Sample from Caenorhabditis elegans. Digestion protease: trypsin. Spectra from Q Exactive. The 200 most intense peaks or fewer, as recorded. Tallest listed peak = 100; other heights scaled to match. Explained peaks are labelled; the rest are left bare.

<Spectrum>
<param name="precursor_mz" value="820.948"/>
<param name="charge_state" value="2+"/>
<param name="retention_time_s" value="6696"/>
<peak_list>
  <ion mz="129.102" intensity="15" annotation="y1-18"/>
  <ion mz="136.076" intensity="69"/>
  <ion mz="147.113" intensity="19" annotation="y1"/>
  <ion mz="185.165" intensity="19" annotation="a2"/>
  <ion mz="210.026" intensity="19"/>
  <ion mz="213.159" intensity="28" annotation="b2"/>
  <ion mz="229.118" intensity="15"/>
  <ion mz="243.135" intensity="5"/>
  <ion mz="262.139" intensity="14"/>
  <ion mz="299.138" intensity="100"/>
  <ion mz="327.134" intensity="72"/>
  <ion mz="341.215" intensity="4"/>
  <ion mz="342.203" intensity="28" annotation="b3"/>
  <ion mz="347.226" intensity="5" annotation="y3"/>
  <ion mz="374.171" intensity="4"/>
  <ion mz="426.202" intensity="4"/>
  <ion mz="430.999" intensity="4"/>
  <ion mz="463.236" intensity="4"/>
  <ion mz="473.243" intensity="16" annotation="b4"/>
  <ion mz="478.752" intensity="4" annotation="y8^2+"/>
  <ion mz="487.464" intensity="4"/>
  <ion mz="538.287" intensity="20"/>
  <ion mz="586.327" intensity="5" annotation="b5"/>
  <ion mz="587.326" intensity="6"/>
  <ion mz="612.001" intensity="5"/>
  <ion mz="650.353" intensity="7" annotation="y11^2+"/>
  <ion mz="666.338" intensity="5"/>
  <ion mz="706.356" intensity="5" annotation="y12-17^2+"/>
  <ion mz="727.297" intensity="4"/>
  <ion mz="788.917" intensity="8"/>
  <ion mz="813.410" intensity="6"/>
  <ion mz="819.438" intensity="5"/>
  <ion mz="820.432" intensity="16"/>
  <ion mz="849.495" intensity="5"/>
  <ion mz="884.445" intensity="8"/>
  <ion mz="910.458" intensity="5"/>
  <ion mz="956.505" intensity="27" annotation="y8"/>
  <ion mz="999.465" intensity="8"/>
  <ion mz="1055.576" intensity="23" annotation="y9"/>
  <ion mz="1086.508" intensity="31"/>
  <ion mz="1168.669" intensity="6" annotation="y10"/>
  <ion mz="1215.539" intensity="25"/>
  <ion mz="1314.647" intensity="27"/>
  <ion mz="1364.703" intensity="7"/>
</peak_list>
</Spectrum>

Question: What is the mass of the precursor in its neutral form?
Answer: 1639.881 Da, calculated as (m/z − 1.00728) × 2.

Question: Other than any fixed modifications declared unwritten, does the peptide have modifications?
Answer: No, there is none to report.

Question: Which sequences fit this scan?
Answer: {"VLEMIVHETELSIK": 0.99}
Probable co-eluting peptide: YYVESDAFQYIDK/2 at m/z 820.88, with 262.139: y2 | 327.134: b2 | 426.202: b3 | 538.287: y4 | 813.410: y6 | 884.445: y7 | 1086.508: y9